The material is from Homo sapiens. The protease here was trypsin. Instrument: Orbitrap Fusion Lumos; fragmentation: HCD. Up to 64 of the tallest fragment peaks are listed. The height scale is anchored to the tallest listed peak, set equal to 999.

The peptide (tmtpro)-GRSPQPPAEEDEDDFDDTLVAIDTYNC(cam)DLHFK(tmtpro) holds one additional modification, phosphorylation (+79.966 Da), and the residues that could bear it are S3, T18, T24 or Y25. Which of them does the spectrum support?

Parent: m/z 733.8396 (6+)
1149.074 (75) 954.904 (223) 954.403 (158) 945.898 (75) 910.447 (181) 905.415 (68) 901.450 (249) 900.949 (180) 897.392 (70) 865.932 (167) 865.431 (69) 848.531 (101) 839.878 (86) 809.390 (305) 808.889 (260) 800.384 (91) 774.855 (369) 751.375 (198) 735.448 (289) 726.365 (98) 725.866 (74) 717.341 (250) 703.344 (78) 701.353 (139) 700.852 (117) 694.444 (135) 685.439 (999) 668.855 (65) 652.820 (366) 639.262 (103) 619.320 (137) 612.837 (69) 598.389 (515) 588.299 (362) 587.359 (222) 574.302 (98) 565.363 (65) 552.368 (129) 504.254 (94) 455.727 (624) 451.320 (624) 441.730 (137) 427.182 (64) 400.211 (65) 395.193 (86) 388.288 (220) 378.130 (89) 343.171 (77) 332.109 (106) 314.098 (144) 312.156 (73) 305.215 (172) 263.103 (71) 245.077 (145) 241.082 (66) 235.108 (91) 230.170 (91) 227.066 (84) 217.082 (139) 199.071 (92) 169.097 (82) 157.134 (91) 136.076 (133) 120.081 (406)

Assigned site S3: (tmtpro)-GRS(ph)PQPPAEEDEDDFDDTLVAIDTYNC(cam)DLHFK(tmtpro). Judged by b5++ at 455.727, b9++ at 652.820 and b11++ at 774.855, the fit is to S3 and not to T18. Evidence: b5++ at 455.727, b9++ at 652.820 and b11++ at 774.855. Fits S3. Does not fit T24. The assignment to S3 agrees with b5++ at 455.727, b9++ at 652.820 and b11++ at 774.855, while the assignment to Y25 does not.

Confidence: firm, 99%
Peaks accounted for: 451.320 is y1 +K(tmtpro), 598.389 is y2 +F, 735.448 is y3 +H, 848.531 is y4 +L, 619.320 is y7++ +NC(cam)D, 700.852 is y8++ +Y, 751.375 is y9++ +T, 808.889 is y10++ +D, 865.431 is y11++ +I, 900.949 is y12++ +A, 343.171 is b3++ +(tmtpro)-GRS(ph), 910.447 is b5 +PQ, 455.727 is b5++, 504.254 is b6++ +P, 588.299 is b8++ +PA, 652.820 is b9++ +E, 717.341 is b10++ +E, 774.855 is b11++ +D, 954.403 is b14++ +EDD, 587.359 is b3-H3PO4, 725.866 is b11-H3PO4++, 905.415 is b14-H3PO4++, 945.898 is b14-NH3++, 169.097 is internal PA, 199.071 is internal DT-H2O, 217.082 is internal DT, 227.066 is internal ED-H2O, 235.108 is internal DF-CO, 245.077 is internal ED, 263.103 is internal DF, 314.098 is internal DDT-H2O, 332.109 is internal DDT, 378.130 is internal DDF, 395.193 is internal PPAE, 427.182 is internal PAEE, 639.262 is internal PPAEED, 120.081 is imm(F), 136.076 is imm(Y), 305.215 is whole tag, 701.353 is y8++ isotope, 726.365 is b11-H3PO4++ isotope, 809.390 is y10++ isotope, 901.450 is y12++ isotope, 954.904 is b14++ isotope